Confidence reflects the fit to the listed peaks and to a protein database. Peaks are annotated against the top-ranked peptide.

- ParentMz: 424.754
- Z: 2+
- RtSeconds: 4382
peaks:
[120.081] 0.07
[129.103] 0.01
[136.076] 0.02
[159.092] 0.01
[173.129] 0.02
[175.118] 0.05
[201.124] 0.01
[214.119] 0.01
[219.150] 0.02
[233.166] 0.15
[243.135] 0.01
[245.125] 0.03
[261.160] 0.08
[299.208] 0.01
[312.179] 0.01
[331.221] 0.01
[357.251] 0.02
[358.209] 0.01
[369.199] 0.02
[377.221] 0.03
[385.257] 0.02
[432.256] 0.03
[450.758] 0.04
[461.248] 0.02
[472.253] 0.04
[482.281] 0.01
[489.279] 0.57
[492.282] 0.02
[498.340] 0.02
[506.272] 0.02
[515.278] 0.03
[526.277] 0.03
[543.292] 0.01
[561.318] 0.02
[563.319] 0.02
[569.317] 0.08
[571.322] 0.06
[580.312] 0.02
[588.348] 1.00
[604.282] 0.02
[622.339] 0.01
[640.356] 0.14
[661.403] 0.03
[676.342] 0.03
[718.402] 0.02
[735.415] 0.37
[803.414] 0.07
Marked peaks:
175.118: y_1 +R
432.256: y_4 +GLS
489.279: y_5 +G
588.348: y_6 +V
735.415: y_7 +F
261.160: b_2 +LF
245.125: y_2-NH3
358.209: y_3-NH3
472.253: y_5-NH3
571.322: y_6-NH3
233.166: a_2
214.119: VGG internal
120.081: F immonium
Shortlist:
#1 LFVGGLSR | firm
Mods: none; Calculated mass: 847.4916 Da; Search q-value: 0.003; Observed mass: 847.493 Da; Order not shown by the fragments: G5-S7
Likely also present: LSLGTYASLHGR, charge 3, m/z 425.57; its peaks: b_2 201.124, y_3 369.199, y_4 482.281, y_5 569.317, y_6 640.356, y_7 803.414

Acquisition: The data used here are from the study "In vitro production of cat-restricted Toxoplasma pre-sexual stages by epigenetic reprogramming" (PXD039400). Species listed for the study: Homo sapiens and Toxoplasma gondii RH. Sample details: strain: RH AP2XII-1 mAID / AP2XI-2 mAID; material: infected human foreskin fibroblast cells; genotype: AP2XII-1 and AP2XI-2 conditional double knockdown (auxin-inducible degron); treatment: indole-3-acetic acid (AP2 depletion); time: 48 h; medium: DMEM with 10% fetal bovine serum. Peptides were produced with trypsin as the protease. For these measurements the instrument was Q Exactive HF.